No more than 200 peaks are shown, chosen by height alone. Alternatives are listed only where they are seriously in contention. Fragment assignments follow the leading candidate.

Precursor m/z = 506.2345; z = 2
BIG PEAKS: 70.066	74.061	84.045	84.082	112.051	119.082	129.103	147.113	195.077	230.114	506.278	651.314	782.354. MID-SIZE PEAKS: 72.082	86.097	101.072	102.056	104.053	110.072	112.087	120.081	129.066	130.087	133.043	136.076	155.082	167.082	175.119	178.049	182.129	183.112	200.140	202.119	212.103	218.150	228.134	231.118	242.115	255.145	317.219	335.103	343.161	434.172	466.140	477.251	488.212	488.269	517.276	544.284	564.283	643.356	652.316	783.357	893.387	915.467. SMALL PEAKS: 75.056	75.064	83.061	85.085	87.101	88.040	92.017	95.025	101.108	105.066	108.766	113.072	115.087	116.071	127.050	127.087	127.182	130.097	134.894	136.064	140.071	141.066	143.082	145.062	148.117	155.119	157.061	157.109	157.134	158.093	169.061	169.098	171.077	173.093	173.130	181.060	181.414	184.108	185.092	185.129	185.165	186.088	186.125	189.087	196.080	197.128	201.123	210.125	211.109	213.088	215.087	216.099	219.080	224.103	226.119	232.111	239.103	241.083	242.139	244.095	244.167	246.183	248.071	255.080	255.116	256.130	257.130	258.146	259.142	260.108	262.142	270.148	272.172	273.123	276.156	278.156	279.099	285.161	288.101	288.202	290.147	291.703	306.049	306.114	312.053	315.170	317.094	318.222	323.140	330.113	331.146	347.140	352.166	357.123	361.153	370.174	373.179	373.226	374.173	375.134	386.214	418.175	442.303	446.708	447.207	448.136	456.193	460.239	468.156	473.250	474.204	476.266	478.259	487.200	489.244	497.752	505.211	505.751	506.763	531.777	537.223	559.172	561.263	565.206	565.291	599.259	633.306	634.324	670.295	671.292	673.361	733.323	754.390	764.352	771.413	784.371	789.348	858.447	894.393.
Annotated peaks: 147.113 [y1+] | 218.150 [y2+] | 317.219 [y3+] | 477.251 [y4+] | 564.283 [y5+] | 651.314 [y6+] | 782.354 [y7+] | 230.114 [b2+] | 361.153 [b3+] | 129.103 [y1-H2O+] | 130.087 [y1-NH3+] | 200.140 [y2-H2O+] | 201.123 [y2-NH3+] | 633.306 [y6-H2O+] | 764.352 [y7-H2O+] | 893.387 [y8-NH3+] | 446.708 [y8-H2O++] | 212.103 [b2-H2O+] | 213.088 [b2-NH3+] | 74.061 [a1+] | 202.119 [a2+] | 288.101 [internal MSS-H2O] | 306.114 [internal MSS] | 317.094 [internal SSC[Carbamidomethyl]-H2O] | 331.146 [internal C[Carbamidomethyl]VA] | 335.103 [internal SSC[Carbamidomethyl]] | 347.140 [internal QMS] | 418.175 [internal SC[Carbamidomethyl]VA] | 434.172 [internal QMSS] | 466.140 [internal MSSC[Carbamidomethyl]] | 72.082 [immonium V] | 84.045 [immonium Q-NH3] | 84.082 [immonium K-NH3] | 101.072 [immonium Q] | 101.108 [immonium K] | 104.053 [immonium M] | 133.043 [immonium C(cam)] | 75.064 [a1+ 13C] | 85.085 [immonium K-NH3 13C] | 148.117 [y1+ 13C] | 231.118 [b2+ 13C] | 318.222 [y3+ 13C] | 447.207 [y8-H2O++ 13C] | 478.259 [y4+ 13C] | 565.291 [y5+ 13C] | 652.316 [y6+ 13C] | 783.357 [y7+ 13C] | 894.393 [y8-NH3+ 13C]
ID: TQMSSC[Carbamidomethyl]VAK
Conf.: 99%
Other contenders: none close
PTMs: carbamidomethylation on C6; Cleavages seen: 7 of 8; Order taken from the database: T1-Q2

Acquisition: The sample material stems from Homo sapiens. Sample details: material: cell line; strain: HEYA8. Proteolysis was carried out with trypsin. Tandem mass spectra were obtained by HCD.